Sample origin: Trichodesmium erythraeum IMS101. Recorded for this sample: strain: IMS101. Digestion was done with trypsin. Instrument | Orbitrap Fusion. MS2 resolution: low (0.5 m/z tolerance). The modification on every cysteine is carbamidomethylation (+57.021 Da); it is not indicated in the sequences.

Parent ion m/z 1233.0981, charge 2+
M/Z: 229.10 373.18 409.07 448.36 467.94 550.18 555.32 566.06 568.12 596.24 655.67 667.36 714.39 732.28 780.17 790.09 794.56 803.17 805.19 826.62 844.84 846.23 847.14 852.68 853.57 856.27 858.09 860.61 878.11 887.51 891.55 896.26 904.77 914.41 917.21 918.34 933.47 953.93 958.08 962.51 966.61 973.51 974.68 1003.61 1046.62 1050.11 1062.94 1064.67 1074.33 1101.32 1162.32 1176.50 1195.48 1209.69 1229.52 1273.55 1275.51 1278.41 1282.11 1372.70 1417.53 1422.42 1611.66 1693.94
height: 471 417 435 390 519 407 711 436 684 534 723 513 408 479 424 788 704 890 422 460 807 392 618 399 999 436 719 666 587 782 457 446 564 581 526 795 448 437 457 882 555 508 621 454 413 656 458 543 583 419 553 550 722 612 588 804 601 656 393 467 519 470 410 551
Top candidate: NSVSVSSNNGFVTEEGTSNPLLGR
ID confidence: 0.90
Modified residues: none; Molecular formula: C102H165N31O40; Mass error: -0.6 ppm; Bond coverage: 5 of 23; Protein: Beta-ketoacyl synthase (Tery_3821, Q10Y09); Order not shown by the fragments: N1-F11, T13-E14, G16-N19, P20-R24
Peak labels: y5 555.32, y9 914.41, y12 1273.55, y13 1372.70, b14 1422.42